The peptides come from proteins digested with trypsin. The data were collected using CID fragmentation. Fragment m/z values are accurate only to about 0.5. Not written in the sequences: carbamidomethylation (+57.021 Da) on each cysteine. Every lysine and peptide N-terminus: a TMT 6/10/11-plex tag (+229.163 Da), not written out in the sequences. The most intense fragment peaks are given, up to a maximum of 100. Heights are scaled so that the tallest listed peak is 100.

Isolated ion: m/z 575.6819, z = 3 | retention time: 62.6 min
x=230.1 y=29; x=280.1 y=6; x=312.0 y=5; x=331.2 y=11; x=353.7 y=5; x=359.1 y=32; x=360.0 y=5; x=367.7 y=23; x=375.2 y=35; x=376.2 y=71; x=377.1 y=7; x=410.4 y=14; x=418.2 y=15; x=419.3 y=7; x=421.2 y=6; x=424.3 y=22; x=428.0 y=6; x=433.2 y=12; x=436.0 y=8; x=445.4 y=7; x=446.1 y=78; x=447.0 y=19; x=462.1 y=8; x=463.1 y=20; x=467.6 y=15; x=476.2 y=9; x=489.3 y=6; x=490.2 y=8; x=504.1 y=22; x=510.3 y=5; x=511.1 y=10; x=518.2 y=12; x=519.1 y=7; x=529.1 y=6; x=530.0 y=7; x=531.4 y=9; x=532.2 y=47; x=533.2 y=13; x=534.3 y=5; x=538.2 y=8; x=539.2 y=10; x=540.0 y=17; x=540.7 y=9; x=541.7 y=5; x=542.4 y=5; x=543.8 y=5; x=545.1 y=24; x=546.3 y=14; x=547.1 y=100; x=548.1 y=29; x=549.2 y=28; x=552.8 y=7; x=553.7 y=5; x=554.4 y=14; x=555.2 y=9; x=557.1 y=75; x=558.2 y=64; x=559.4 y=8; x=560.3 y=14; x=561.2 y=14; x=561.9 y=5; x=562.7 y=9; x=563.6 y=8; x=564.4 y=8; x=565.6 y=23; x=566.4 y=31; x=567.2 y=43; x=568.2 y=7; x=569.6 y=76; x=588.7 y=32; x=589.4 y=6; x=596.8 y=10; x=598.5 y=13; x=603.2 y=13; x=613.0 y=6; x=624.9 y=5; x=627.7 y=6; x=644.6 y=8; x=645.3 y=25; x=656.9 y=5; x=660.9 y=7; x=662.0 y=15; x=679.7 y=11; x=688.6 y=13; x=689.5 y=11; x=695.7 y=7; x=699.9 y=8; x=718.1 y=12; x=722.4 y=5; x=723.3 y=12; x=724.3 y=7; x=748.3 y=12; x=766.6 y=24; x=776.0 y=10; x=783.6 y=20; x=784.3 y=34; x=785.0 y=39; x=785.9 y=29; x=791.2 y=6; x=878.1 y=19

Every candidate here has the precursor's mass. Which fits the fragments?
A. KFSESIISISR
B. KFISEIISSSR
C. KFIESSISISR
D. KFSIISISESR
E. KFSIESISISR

It's B: KFISEIISSSR. Compare the matched b and y ions: 8 for A, 15 for B, 11 for C, 6 for D and 10 for E.

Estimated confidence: almost certain, 99%
Fragment assignments:
mz,ion
367.7,b2++
424.3,b3++
532.2,b5++
588.7,b6++
776.0,b10++
418.2,y4-H2O+